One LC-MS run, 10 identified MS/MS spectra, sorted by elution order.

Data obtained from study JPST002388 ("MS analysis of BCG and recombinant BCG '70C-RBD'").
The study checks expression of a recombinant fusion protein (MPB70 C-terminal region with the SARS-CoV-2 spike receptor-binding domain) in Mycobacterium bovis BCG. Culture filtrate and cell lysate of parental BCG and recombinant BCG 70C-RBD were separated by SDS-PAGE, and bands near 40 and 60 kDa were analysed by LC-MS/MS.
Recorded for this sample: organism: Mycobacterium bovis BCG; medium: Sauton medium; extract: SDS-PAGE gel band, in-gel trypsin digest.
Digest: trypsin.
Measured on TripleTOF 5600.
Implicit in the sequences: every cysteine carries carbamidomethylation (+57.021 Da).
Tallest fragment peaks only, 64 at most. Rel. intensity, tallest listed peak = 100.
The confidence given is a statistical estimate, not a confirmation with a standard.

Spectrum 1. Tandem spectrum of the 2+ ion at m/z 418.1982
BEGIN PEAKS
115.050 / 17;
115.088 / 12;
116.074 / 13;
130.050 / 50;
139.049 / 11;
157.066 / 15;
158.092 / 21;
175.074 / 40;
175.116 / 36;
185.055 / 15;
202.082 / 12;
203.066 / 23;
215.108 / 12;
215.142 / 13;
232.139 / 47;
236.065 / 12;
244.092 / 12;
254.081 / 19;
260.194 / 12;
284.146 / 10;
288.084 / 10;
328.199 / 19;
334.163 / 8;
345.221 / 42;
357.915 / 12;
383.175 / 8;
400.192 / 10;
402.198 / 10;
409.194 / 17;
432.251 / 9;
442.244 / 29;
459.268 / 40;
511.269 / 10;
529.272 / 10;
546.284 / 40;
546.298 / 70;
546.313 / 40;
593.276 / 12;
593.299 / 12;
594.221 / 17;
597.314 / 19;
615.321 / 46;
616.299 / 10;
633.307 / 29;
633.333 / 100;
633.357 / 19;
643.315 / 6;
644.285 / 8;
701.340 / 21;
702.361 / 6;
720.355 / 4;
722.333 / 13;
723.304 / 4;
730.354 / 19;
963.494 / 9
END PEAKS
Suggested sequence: DSSSNLGR
Estimated confidence: high
Elemental formula: C31H54N12O15; Calculated mass: 834.3832 Da; Precursor error: -1.6 ppm
Fragment ions: 158.09 = y1-NH3; 175.07 = a2; 175.12 = y1; 185.06 = b2-H2O; 202.08 = SN internal; 203.07 = b2; 215.11 = y2-NH3; 232.14 = y2; 328.20 = y3-NH3; 345.22 = y3; 402.20 = SSNL internal; 409.19 = precursor-H2O(2+); 442.24 = y4-NH3; 459.27 = y4; 529.27 = y5-NH3; 546.30 = y5; 615.32 = y6-H2O; 616.30 = y6-NH3; 633.33 = y6; 702.36 = y7-H2O; 720.36 = y7

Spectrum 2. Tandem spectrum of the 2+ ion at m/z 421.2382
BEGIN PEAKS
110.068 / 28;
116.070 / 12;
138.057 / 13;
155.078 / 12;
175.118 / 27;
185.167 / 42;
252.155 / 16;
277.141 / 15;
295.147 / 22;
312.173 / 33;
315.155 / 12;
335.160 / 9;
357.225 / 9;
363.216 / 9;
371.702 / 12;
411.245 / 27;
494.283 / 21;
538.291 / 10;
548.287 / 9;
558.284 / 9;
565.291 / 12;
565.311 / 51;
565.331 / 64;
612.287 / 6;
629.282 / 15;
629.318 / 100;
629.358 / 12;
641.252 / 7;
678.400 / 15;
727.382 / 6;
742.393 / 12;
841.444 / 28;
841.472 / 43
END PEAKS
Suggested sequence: VIAM(+15.99)VHR
Estimated confidence: high
Elemental formula: C36H64N12O9S; Calculated mass: 840.4640 Da; Precursor error: -2.5 ppm
Fragment ions: 110.07 = immonium H; 175.12 = y1; 185.17 = a2; 295.15 = y2-NH3; 312.17 = y2; 315.16 = y5(2+); 371.70 = y6(2+); 411.25 = y3; 494.28 = y4-CH4SO; 558.28 = y4; 565.31 = y5-CH4SO; 612.29 = y5-NH3; 629.32 = y5; 678.40 = y6-CH4SO; 742.39 = y6; 841.47 = precursor

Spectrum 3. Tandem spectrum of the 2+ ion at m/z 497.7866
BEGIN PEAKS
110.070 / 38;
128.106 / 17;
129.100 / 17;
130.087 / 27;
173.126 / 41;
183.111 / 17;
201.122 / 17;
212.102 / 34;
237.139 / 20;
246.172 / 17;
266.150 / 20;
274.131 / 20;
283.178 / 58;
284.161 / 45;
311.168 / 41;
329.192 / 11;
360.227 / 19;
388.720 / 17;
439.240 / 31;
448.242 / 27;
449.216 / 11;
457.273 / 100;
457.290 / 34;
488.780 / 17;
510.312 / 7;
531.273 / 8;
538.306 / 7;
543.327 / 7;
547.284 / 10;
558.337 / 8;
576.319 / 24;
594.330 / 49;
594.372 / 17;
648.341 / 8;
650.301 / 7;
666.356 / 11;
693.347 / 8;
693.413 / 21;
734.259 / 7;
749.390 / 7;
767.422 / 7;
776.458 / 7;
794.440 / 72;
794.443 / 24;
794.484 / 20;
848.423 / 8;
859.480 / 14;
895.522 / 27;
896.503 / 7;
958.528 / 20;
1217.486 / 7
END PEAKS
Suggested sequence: VTTVHPGGVK
Estimated confidence: high
Elemental formula: C44H75N13O13; Calculated mass: 993.5607 Da; Precursor error: -2.1 ppm
Fragment ions: 110.07 = immonium H; 129.10 = y1-H2O; 130.09 = y1-NH3; 173.13 = a2; 183.11 = b2-H2O; 201.12 = b2; 212.10 = PGG internal; 246.17 = y2; 284.16 = b3-H2O; 311.17 = PGGV internal; 360.23 = y4; 388.72 = y8-H2O(2+); 439.24 = y9-H2O(2+); 448.24 = y9(2+); 457.27 = y5; 488.78 = precursor-H2O(2+); 538.31 = b5; 594.33 = y6; 693.41 = y7; 749.39 = b8; 776.46 = y8-H2O; 794.44 = y8; 848.42 = b9; 895.52 = y9

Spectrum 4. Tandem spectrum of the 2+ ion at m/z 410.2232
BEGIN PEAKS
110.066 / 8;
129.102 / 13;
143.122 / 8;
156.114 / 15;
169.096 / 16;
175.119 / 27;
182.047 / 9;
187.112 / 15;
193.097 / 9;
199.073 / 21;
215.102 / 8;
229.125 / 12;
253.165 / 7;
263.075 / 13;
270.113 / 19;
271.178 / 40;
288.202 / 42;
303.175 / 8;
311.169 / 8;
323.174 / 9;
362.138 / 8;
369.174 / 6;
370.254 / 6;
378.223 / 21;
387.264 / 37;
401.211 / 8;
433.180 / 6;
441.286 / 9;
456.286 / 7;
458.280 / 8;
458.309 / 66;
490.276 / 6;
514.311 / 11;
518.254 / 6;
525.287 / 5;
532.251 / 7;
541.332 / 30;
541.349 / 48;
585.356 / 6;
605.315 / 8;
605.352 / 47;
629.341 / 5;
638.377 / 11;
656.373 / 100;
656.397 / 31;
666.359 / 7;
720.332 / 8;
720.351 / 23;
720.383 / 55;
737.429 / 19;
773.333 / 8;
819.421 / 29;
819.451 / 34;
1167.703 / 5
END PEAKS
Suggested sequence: VDM(+15.99)AVLR
Estimated confidence: high
Elemental formula: C34H62N10O11S; Calculated mass: 818.4320 Da; Precursor error: -0.2 ppm
Fragment ions: 175.12 = y1; 187.11 = a2; 215.10 = b2; 271.18 = y2-NH3; 288.20 = y2; 303.18 = y5(2+); 362.14 = b3; 369.17 = b4-CH4SO; 370.25 = y3-NH3; 378.22 = precursor-CH4SO(2+); 387.26 = y3; 401.21 = precursor-H2O(2+); 433.18 = b4; 441.29 = y4-NH3; 458.31 = y4; 532.25 = b5; 541.35 = y5-CH4SO; 605.35 = y5; 656.37 = y6-CH4SO; 720.38 = y6

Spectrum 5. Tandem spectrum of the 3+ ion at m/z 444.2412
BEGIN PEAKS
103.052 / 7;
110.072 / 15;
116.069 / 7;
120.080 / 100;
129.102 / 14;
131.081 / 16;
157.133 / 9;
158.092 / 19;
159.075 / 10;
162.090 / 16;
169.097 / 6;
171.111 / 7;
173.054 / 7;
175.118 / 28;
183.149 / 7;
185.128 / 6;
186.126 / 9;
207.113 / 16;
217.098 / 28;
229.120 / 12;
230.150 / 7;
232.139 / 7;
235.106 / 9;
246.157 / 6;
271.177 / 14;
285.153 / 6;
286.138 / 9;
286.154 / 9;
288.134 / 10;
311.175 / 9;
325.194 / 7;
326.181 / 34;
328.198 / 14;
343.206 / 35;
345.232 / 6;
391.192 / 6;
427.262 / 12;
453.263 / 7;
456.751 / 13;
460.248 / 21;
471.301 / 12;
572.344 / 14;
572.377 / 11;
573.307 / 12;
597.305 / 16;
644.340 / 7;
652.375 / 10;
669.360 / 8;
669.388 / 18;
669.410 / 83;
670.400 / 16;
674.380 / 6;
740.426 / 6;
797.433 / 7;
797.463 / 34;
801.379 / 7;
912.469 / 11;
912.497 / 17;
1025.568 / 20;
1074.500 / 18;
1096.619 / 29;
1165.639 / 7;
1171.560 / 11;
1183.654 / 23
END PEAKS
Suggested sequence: FSALDGAPTKPAR
Estimated confidence: high
Elemental formula: C59H95N17O18; Calculated mass: 1329.7041 Da; Precursor error: -1.7 ppm
Fragment ions: 120.08 = immonium F; 157.13 = AL-CO internal; 158.09 = y1-NH3; 169.10 = AP internal; 173.05 = DG internal; 175.12 = y1; 185.13 = AL internal; 207.11 = a2; 217.10 = b2-H2O; 229.12 = LD internal; 230.15 = TK internal; 235.11 = b2; 246.16 = y2; 286.14 = LDG internal; 288.13 = b3-H2O; 325.19 = y3-H2O; 326.18 = y3-NH3; 343.21 = y3; 456.75 = y9(2+); 471.30 = y4; 572.34 = y5; 652.38 = y6-NH3; 669.41 = y6; 740.43 = y7; 797.46 = y8; 912.50 = y9; 1025.57 = y10; 1096.62 = y11; 1165.64 = y12-H2O; 1183.65 = y12
Likely also present: SAPSDAGFHVGER (3+, m/z 443.88): 159.08 = b2; 460.25 = y4; 597.31 = y5; 1074.50 = y10; 1171.56 = y11

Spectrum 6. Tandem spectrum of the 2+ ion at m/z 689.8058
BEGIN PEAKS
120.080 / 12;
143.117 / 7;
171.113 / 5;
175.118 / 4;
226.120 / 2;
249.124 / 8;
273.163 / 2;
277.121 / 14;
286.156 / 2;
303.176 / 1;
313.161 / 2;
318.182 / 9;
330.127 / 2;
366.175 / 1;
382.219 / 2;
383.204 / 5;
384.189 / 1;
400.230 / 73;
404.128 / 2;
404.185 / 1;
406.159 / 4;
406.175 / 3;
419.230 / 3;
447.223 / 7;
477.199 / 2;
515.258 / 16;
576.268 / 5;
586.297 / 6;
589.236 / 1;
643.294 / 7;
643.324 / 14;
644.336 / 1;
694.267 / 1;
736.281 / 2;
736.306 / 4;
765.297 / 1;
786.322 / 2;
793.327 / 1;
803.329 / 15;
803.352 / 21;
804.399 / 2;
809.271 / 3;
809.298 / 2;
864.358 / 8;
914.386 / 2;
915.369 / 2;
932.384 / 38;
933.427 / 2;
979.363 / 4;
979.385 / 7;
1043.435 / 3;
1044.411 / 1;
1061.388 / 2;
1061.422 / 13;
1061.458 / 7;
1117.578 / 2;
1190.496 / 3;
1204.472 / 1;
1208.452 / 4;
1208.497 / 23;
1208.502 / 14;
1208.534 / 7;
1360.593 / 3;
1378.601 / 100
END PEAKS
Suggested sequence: AVFEECGADPQR
Estimated confidence: high
Elemental formula: C57H87N17O21S; Calculated mass: 1377.5983 Da; Precursor error: -0.9 ppm
Fragment ions: 120.08 = immonium F; 143.12 = a2; 171.11 = b2; 175.12 = y1; 226.12 = PQ internal; 249.12 = FE-CO internal; 277.12 = FE internal; 286.16 = y2-NH3; 303.18 = y2; 313.16 = y6-H2O(2+); 318.18 = b3; 382.22 = y3-H2O; 383.20 = y3-NH3; 400.23 = y3; 404.13 = CGAD internal; 406.16 = FEE internal; 419.23 = a4; 447.22 = b4; 515.26 = y4; 576.27 = b5; 586.30 = y5; 643.32 = y6; 644.34 = y6 isotope; 736.31 = b6; 786.32 = y7-NH3; 793.33 = b7; 803.35 = y7; 864.36 = b8; 914.39 = y8-H2O; 915.37 = y8-NH3; 932.38 = y8; 979.39 = b9; 1043.44 = y9-H2O; 1044.41 = y9-NH3; 1061.42 = y9; 1190.50 = y10-H2O; 1204.47 = b11; 1208.50 = y10; 1378.60 = precursor

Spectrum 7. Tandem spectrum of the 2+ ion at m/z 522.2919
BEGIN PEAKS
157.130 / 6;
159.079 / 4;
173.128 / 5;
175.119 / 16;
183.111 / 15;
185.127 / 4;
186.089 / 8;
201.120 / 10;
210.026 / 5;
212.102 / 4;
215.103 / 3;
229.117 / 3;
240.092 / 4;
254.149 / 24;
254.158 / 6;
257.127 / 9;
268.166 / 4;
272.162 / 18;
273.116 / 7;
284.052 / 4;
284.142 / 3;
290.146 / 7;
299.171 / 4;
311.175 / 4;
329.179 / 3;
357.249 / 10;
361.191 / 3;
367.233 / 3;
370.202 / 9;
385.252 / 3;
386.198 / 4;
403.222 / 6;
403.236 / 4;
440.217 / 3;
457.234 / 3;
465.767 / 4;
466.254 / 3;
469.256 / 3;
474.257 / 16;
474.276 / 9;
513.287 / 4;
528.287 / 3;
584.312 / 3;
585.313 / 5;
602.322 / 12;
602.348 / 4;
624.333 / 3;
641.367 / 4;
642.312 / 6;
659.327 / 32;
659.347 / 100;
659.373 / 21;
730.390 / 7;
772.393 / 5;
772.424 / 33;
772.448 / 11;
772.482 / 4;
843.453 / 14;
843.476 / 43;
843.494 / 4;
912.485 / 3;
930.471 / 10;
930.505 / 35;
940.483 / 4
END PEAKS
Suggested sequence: LSALGQALDR
Estimated confidence: fairly high
Elemental formula: C44H78N14O15; Calculated mass: 1042.5771 Da; Precursor error: -7.5 ppm
Fragment ions: 159.08 = SA internal; 173.13 = a2; 175.12 = y1; 183.11 = b2-H2O; 185.13 = AL internal; 186.09 = GQ internal; 201.12 = b2; 229.12 = LD internal; 254.15 = b3-H2O; 257.13 = GQA internal; 272.16 = b3; 273.12 = y2-NH3; 290.15 = y2; 299.17 = LGQ internal; 329.18 = SALG internal; 357.25 = a4; 367.23 = b4-H2O; 385.25 = b4; 386.20 = y3-NH3; 403.24 = y3; 457.23 = y4-NH3; 465.77 = y9(2+); 474.28 = y4; 513.29 = precursor-H2O(2+); 584.31 = y5-H2O; 585.31 = y5-NH3; 602.32 = y5; 624.33 = b7-NH3; 641.37 = b7; 642.31 = y6-NH3; 659.35 = y6; 772.42 = y7; 843.48 = y8; 912.49 = y9-H2O; 930.51 = y9

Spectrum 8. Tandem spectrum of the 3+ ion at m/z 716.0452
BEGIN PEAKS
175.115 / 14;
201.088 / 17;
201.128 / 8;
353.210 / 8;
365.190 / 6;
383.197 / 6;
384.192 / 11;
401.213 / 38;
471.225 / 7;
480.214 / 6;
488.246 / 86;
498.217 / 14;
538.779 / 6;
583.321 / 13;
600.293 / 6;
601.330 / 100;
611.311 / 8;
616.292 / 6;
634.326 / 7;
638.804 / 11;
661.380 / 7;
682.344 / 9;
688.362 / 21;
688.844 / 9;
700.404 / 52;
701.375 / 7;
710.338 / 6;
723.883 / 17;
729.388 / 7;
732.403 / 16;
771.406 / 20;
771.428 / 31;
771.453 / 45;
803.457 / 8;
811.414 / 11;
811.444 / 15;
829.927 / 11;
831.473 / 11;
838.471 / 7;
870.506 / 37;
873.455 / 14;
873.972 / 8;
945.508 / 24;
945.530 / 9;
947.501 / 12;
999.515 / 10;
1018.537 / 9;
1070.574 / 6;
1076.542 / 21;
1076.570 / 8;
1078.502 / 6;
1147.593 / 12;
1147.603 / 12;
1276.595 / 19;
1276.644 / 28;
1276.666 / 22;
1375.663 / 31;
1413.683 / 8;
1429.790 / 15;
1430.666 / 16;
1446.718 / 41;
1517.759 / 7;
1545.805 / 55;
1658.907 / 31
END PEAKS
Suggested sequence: VVGLTM(+15.99)LTGGMAEVAVLSPER
Estimated confidence: fairly high
Elemental formula: C92H160N24O30S2; Calculated mass: 2145.1174 Da; Precursor error: -1.7 ppm
Fragment ions: 175.12 = y1; 201.09 = AE internal; 383.20 = y3-H2O; 384.19 = y3-NH3; 401.21 = y3; 471.23 = y4-NH3; 488.25 = y4; 583.32 = y5-H2O; 601.33 = y5; 700.40 = y6; 771.43 = y7; 829.93 = y16-H2O(2+); 831.47 = b8; 870.51 = y8; 945.51 = b10; 999.52 = y9; 1070.57 = y10; 1076.54 = b11; 1147.59 = b12; 1276.64 = b13; 1375.66 = b14; 1446.72 = b15; 1545.81 = b16; 1658.91 = b17

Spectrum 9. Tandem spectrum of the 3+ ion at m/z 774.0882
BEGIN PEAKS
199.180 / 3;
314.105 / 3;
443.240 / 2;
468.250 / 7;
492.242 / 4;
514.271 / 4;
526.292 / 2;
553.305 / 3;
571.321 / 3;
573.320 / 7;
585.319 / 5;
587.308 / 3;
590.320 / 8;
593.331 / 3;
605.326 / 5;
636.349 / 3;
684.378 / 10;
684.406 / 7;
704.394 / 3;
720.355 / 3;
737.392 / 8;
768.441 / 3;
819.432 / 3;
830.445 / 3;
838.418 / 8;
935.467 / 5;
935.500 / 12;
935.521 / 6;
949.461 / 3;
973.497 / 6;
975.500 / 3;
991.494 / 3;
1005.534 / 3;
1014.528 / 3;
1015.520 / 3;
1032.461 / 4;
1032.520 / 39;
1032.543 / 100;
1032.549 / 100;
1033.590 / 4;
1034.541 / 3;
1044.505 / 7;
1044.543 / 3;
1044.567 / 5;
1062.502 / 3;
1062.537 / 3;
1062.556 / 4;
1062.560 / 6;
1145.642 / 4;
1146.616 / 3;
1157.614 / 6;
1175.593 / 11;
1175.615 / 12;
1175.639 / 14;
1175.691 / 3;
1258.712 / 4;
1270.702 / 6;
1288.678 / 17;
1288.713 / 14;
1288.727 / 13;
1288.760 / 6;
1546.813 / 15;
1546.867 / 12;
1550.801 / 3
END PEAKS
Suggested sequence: LLDTAAVYGSALIPPTFSSQLR
Estimated confidence: high
Elemental formula: C106H170N26O32; Calculated mass: 2319.2474 Da; Precursor error: -2.0 ppm
Fragment ions: 199.18 = a2; 443.24 = b4; 468.25 = y8(2+); 514.27 = b5; 573.32 = y10(2+); 585.32 = b6; 590.32 = y5; 684.41 = b7; 720.36 = y6-NH3; 737.39 = y6; 768.44 = precursor-NH3(3+); 838.42 = y7; 935.50 = y8; 973.50 = b10-H2O; 991.49 = b10; 1014.53 = y9-H2O; 1015.52 = y9-NH3; 1032.55 = y9; 1034.54 = a11; 1044.54 = b11-H2O; 1062.56 = b11; 1145.64 = y10; 1157.61 = b12-H2O; 1175.64 = b12; 1258.71 = y11; 1270.70 = b13-H2O; 1288.71 = b13

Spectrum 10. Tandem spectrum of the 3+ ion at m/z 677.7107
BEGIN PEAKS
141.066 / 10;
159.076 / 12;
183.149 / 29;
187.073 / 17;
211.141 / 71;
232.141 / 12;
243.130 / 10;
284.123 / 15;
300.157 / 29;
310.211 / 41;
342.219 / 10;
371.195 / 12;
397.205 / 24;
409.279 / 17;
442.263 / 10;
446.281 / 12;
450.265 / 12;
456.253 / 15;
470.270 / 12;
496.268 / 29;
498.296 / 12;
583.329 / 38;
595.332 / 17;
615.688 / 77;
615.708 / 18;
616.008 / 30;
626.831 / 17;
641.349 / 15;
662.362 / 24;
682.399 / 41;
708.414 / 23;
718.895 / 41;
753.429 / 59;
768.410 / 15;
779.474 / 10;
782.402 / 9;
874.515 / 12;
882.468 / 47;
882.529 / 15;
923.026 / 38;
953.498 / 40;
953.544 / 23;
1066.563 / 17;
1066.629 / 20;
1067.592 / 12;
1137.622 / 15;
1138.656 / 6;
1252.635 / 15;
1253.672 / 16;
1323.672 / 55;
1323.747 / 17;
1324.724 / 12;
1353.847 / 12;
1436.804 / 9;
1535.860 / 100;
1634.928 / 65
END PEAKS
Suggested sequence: GEPLVVLADALAEAVHTIGR
Estimated confidence: high
Elemental formula: C90H151N25O28; Calculated mass: 2030.1160 Da; Precursor error: -2.8 ppm
Fragment ions: 159.08 = a2; 183.15 = PL-CO internal; 187.07 = b2; 211.14 = PL internal; 232.14 = y2; 284.12 = b3; 300.16 = LAD internal; 310.21 = PLV internal; 371.20 = LADA internal; 397.21 = b4; 409.28 = PLVV internal; 446.28 = y4; 496.27 = b5; 583.33 = y5; 595.33 = b6; 615.69 = y18(3+); 626.83 = y12(2+); 662.36 = y13(2+); 682.40 = y6; 708.41 = b7; 718.90 = y14(2+); 753.43 = y7; 768.41 = y15(2+); 779.47 = b8; 874.52 = y17(2+); 882.47 = y8; 923.03 = y18(2+); 953.50 = y9; 1066.63 = y10; 1137.62 = y11; 1252.64 = y12; 1323.67 = y13; 1436.80 = y14; 1535.86 = y15; 1634.93 = y16